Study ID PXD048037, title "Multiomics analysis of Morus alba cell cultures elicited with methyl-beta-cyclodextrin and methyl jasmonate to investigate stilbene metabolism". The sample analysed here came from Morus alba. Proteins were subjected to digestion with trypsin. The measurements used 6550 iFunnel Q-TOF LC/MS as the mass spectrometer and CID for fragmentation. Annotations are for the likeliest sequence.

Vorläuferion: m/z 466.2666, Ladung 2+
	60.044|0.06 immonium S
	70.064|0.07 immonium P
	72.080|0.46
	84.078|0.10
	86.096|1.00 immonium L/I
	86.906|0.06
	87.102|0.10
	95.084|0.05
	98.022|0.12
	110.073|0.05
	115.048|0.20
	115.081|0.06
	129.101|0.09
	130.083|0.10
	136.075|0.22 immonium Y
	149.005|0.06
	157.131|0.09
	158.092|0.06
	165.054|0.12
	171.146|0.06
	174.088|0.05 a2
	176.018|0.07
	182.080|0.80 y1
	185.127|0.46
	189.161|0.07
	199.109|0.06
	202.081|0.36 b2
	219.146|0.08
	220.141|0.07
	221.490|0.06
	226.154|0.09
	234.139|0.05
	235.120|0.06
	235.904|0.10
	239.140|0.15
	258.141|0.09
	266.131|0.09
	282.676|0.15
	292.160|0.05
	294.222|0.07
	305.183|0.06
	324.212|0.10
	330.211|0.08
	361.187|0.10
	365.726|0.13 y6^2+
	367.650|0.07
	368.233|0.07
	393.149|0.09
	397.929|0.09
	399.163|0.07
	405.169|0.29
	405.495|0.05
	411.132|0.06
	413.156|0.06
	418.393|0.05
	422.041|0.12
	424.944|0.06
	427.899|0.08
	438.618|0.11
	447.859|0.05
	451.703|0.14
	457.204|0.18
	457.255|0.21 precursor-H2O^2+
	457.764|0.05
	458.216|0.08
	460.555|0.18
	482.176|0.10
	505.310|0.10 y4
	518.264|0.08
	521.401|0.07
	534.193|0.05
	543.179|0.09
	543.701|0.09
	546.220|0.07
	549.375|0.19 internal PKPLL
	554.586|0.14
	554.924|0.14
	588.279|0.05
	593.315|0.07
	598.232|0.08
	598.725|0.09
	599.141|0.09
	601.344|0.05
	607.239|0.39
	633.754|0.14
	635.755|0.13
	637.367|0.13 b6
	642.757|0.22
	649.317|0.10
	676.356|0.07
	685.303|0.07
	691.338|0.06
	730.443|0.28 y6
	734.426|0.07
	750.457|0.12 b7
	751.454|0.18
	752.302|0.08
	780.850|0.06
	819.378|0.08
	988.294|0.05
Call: NSPKPLLY, probability 80%; alternatively anything else, probability 20%
Measured neutral mass: 930.519 Da